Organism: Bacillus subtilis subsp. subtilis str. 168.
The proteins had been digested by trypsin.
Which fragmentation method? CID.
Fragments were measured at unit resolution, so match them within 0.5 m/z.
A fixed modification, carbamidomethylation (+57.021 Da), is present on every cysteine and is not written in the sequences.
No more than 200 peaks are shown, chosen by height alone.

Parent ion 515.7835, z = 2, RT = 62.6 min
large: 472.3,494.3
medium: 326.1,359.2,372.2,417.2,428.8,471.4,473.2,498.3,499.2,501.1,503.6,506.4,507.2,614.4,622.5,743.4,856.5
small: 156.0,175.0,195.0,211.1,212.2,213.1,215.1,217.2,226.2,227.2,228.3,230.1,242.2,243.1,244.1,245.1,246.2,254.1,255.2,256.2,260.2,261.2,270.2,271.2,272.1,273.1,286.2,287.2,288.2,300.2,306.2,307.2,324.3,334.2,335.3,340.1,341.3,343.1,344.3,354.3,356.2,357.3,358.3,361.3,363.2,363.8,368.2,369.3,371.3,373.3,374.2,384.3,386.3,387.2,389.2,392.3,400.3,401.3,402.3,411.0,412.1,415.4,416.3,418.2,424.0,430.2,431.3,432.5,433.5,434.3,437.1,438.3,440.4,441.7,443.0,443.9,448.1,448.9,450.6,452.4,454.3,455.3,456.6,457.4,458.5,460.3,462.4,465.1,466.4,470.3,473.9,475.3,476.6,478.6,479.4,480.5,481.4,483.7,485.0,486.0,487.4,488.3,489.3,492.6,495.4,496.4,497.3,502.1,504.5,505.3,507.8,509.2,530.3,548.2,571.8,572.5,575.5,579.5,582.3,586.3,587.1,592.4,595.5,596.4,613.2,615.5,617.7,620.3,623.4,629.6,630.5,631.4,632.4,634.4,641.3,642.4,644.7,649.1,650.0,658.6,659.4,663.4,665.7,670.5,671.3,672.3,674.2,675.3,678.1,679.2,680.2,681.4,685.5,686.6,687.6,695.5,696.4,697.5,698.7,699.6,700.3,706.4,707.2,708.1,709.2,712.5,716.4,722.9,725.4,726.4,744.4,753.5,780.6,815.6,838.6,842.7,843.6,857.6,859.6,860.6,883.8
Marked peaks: 175.0 -> b1 | 244.1 -> y2 | 270.2 -> b2-H2O | 288.2 -> b2 | 372.2 -> y3 | 373.3 -> y3 M+1 | 417.2 -> b3 | 418.2 -> b3 M+1 | 428.8 -> y7^2+ | 501.1 -> y4 | 502.1 -> y4 M+1 | 530.3 -> b4 | 614.4 -> y5 | 615.5 -> y5 M+1 | 659.4 -> b5 | 725.4 -> y6-H2O | 726.4 -> y6-H2O M+1 | 743.4 -> y6 | 744.4 -> y6 M+1 | 856.5 -> y7 | 857.6 -> y7 M+1
Rank 1: (carb)-MIEIEKPK
Est. probability: 85%
Not ruled out: anything else 15%
Elemental formula: C45H79N11O14S; Explained intensity: 21%; Cleavages seen: 6 of 7; Residues the ladder does not order: P7-K8